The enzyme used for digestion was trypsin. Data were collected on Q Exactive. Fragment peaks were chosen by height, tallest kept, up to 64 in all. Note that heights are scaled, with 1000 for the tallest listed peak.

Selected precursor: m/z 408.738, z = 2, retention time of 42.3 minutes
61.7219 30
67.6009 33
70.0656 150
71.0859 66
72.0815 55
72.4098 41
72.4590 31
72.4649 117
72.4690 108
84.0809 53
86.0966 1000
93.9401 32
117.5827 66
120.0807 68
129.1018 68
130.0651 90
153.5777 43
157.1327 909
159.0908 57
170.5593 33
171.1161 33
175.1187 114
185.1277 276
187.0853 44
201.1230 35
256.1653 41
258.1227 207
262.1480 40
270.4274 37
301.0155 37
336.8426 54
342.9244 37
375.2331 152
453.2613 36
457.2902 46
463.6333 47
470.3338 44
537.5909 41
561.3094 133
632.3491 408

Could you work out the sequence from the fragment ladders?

Since the precursor at m/z 408.738 has charge 2+, its neutral mass is 815.461 Da.

Reading from the C-terminal end, the y series starts at water plus a proton (19.018):
y1 175.1187: +156.1009 = R
y2 262.1480: +87.0293 = S
y3 375.2331: +113.0851 = L/I
y4 561.3094: +186.0763 = W
y5 632.3491: +71.0397 = A
MH+ minus the last y ion: 184.12 = maybe A + L/I; order not shown

b ladder as read from the N-terminus, with a proton (1.007) as the base:
b2 185.1277: +184.1204 = maybe A + L/I; order not shown
b3 256.1653: +71.0376 = A

From these steps alone: [184.1204]AWLSR. L stands for leucine or isoleucine, which have the same mass.

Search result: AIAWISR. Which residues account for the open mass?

Gap 184.1204 -> AI (184.121)
Calculated mass 815.465 Da; observed 815.461 Da.

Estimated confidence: 0.99
Ion assignments:
m/z 175.1187: y_1
m/z 262.1480: y_2
m/z 375.2331: y_3
m/z 561.3094: y_4
m/z 632.3491: y_5
m/z 185.1277: b_2
m/z 256.1653: b_3
m/z 157.1327: a_2
m/z 201.1230: int. IS
m/z 258.1227: int. AW
m/z 86.0966: L/I immonium
m/z 159.0908: W immonium